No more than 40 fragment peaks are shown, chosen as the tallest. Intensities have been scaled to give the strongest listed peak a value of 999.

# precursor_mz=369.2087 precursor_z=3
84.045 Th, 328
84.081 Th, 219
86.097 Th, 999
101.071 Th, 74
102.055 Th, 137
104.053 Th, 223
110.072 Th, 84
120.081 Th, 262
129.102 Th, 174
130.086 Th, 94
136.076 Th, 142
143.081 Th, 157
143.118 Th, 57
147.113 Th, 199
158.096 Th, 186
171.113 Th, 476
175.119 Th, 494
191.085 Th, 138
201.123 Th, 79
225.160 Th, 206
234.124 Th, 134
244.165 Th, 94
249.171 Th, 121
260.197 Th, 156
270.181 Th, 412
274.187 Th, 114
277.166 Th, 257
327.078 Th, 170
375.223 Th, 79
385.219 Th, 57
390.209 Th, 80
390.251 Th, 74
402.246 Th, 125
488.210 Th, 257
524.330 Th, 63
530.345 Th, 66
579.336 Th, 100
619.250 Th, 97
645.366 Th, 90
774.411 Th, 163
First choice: (+26)-LHLEGQQVR
Confidence in the match: 0.85
Other possibilities: n/a
Modifications: an acetaldehyde adduct on the N-terminus
Monoisotopic mass: 1104.6040 Da
Explained intensity: 39%
Cleavages seen: 5 of 8
Protein match: Unconventional myosin-XVIIIa (Myo18a, Q9JMH9)
Residues: 1440-1448
Species: Mus musculus
Measured neutral mass: 1104.604 Da
Peak annotations:
ion	m/z
y1	175.12
y2	274.19
y3	402.25
b2	277.17
b3	390.25
y3-NH3	385.22
a2	249.17
Imm-E-H2O	84.05
Imm-L/I	86.10
Imm-Q	101.07
Imm-E	102.06
Imm-H	110.07

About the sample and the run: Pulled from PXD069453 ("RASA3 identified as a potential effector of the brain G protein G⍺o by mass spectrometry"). The biological source of the sample is Mus musculus. Conditions of this sample: material: whole brain lysate immunoprecipitate; treatment: control IgG IP; extract: gel plug in-gel tryptic digest. Proteolysis was carried out with trypsin. Instrument used: Q Exactive Plus. Fragmentation used: HCD.